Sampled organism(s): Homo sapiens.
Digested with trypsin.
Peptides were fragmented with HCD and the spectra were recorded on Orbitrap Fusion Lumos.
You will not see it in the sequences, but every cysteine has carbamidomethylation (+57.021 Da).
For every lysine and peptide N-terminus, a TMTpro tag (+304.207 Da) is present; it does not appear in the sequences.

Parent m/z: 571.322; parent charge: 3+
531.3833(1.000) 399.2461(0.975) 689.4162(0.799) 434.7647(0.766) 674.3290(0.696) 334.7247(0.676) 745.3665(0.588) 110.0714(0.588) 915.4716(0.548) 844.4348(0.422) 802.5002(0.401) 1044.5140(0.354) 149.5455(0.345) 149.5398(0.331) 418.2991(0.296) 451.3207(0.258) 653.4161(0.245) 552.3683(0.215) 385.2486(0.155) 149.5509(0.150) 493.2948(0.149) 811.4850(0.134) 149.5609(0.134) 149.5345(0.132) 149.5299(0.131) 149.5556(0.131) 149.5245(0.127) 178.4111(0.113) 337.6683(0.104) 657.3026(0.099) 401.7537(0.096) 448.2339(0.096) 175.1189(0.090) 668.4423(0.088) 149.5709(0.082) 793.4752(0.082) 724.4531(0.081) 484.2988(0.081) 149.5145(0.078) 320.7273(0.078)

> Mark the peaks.
531.3833 b2 | 399.2461 b4(2+) | 434.7647 b5(2+) | 674.3290 y5 | 334.7247 b3(2+) | 745.3665 y6 | 110.0714 H immonium | 915.4716 y8 | 844.4348 y7 | 1044.5140 y9 | 418.2991 b1 | 337.6683 y5(2+) | 657.3026 y5-17 | 448.2339 y3 | 175.1189 y1 | 668.4423 b3 | 484.2988 b6(2+)

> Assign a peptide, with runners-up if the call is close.
ILHEAVAPECLR, probability 0.99